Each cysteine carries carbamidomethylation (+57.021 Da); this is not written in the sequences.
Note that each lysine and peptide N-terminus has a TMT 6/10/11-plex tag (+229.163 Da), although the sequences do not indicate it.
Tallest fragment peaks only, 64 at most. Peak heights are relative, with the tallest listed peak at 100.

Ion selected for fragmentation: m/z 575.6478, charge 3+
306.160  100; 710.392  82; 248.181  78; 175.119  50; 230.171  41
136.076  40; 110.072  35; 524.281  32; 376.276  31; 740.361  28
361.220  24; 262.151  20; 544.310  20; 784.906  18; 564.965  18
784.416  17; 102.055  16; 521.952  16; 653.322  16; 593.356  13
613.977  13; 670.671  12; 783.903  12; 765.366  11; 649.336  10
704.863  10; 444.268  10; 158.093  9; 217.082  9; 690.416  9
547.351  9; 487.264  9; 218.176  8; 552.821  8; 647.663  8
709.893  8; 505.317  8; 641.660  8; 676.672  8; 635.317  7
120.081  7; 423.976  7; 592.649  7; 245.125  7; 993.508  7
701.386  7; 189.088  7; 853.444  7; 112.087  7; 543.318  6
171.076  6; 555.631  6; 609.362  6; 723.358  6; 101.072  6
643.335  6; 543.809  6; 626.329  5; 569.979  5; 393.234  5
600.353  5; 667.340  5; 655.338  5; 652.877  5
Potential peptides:
#1 TKAEESLSDMR: 95%
Mods: only the fixed ones
Precursor error: +2.1 ppm
Matched intensity: 35%
Backbone bonds with an ion: 5 of 10
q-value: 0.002
Protein match: Ankycorbin (Rai14, Q5U312)
Location: 691-701
Order taken from the database: T1-S6
Marked peaks:
  102.06 imm E
  112.09 imm R-NH3
  158.09 y1-NH3
  175.12 y1
  230.17 whole tag
  306.16 y2
  543.81 b6-H2O(2+)
  544.31 b6-NH3(2+)
  552.82 b6(2+)
  600.35 b7-H2O(2+)
  609.36 b7(2+)
  652.88 b8(2+)
  701.39 b9-H2O(2+)
  710.39 b9(2+)

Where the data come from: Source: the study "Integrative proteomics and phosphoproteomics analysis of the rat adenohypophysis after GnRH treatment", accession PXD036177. The origin of the sample is Rattus norvegicus. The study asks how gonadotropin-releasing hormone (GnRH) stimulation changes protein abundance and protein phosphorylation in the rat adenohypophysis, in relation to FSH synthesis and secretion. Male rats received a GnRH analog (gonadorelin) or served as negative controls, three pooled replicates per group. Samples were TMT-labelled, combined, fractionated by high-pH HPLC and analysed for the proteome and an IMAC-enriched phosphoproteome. Conditions of this sample: material: adenohypophysis; multiplexed conditions: negative control and GnRH (gonadorelin) treated. Digestion protease: trypsin. Instrument: Q Exactive HF, HCD.